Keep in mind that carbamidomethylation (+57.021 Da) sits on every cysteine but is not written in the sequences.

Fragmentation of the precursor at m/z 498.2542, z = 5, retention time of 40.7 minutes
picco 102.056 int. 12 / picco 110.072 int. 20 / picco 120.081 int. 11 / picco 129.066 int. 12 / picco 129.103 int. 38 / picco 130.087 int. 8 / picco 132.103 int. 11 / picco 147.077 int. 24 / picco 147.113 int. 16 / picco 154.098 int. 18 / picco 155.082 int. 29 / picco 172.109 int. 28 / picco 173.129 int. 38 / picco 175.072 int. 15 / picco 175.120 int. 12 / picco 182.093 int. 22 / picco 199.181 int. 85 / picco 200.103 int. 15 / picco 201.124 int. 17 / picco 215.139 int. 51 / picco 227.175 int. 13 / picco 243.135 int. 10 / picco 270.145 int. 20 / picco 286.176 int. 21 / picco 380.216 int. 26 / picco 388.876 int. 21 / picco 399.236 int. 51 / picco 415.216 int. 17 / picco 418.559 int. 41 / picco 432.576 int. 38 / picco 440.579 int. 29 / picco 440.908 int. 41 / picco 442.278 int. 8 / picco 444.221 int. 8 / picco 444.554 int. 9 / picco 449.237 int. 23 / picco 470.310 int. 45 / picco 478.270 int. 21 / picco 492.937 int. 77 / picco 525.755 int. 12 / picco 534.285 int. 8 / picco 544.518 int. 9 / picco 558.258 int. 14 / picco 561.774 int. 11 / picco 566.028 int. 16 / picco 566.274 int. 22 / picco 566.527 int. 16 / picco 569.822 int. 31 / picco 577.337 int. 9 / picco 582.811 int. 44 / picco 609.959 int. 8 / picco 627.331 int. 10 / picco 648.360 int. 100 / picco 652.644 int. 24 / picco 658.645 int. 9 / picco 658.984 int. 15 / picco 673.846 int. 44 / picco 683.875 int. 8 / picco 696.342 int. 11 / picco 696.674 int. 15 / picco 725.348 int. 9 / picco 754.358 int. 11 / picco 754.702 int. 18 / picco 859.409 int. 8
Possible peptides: {"IISSIEQKEESKGNDDHVAM(ox)IK": "90%"}
Elemental formula: C104H175N29O39S | Error: +0.9 ppm | Share of listed intensity explained: 23% | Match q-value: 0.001 | Source protein: 14-3-3 domain-containing protein (AXG93_1130s1190, A0A176VJA6) | Residues the ladder does not order: E6-E10, S11-K12, G13-D15, D16-H17, A19-I21
Marked peaks: 102.056: immonium E, 110.072: immonium H, 129.103: y1-H2O, 130.087: y1-NH3, 147.113: y1, 199.181: a2, 227.175: b2, 415.216: y7^2, 444.221: y12^3, 444.554: y12^3 iso1, 478.270: y4, 558.258: y10^2, 577.337: y5, 658.645: y17^3, 658.984: y17^3 iso1, 696.342: y18^3, 696.674: y18^3 iso1, 725.348: y19^3, 754.358: y20^3

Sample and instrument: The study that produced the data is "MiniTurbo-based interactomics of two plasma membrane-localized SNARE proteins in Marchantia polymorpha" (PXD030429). Organism of origin: Marchantia polymorpha. Peptides were generated by digestion with trypsin. Spectra from Q Exactive, fragmentation method HCD.